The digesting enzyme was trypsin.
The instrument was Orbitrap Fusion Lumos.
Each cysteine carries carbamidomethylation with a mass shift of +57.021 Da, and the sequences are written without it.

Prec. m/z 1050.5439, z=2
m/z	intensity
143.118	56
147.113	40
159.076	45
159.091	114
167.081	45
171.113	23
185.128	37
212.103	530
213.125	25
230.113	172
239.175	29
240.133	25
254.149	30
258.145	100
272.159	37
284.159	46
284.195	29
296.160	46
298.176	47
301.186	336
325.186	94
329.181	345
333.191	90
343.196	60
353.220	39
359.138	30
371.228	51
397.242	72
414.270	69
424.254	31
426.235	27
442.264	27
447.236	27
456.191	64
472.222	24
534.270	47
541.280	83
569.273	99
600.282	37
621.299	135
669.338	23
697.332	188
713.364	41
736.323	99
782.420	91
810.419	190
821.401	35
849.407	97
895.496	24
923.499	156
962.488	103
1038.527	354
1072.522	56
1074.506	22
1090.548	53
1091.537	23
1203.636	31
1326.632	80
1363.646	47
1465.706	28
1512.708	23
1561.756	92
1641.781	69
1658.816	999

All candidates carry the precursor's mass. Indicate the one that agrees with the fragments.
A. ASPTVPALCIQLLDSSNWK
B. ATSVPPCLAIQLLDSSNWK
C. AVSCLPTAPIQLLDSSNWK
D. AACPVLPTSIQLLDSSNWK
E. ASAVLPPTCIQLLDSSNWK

E
Counting the matched b and y ions gives 12 for A, 10 for B, 12 for C, 11 for D and 17 for E.

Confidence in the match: 0.99
Labelled peaks: y14 at 1658.82, b3-18 at 212.10, b4 at 329.18, a4 at 301.19, internal PPTCIQ at 697.33, b3 at 230.11, y5 at 621.30, imm W at 159.09, y8 at 962.49, internal SAV at 258.15, y6 at 736.32, internal PPTCI at 569.27, y7 at 849.41, y13 at 1561.76, y2 at 333.19, y14-17 at 1641.78, a5 at 414.27, internal PPTC at 456.19, internal AV-28 at 143.12, y9 at 1090.55, internal SAVL at 371.23, y4 at 534.27, y11 at 1363.65, internal PPT at 296.16, b2 at 159.08, internal PTCIQL at 713.36, y1 at 147.11, internal PTCIQ at 600.28, y14-17^2 at 821.40, b5-18 at 424.25, y10 at 1203.64, internal PTC at 359.14, internal AVL at 284.20, b5 at 442.26, y3 at 447.24, internal SAV-18 at 240.13, internal PTCI at 472.22, internal AV at 171.11